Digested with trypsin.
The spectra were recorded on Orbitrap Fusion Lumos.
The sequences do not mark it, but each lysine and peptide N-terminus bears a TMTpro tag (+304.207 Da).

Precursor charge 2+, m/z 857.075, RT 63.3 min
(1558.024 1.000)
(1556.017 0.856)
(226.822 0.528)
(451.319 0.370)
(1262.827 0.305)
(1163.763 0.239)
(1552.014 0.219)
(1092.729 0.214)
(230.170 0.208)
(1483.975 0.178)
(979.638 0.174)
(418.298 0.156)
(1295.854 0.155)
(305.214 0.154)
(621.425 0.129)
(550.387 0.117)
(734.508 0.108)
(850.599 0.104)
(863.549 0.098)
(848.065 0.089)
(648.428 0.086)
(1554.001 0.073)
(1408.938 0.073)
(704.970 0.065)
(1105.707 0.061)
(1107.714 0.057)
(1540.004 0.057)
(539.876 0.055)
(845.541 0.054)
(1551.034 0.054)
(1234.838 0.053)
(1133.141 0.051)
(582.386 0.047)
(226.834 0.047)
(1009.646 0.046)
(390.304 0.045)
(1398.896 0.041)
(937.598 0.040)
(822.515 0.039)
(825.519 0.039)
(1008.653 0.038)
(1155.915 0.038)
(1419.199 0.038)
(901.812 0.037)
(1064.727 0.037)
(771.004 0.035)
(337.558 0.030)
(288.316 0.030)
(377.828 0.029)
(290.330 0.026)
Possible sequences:
#1 IKELAVK	0.99
Ion assignments: y1 451.319, y2 550.387, y3 621.425, y4 734.508, y5 863.549, y6 1295.854, y6^2 648.428, b1 418.298, b2 850.599, b3 979.638, b4 1092.729, b5 1163.763, b5^2 582.386, b6 1262.827, y5-H2O 845.541, a1 390.304, a4 1064.727, a6 1234.838, prec-H2O^2 848.065, tag ion 305.214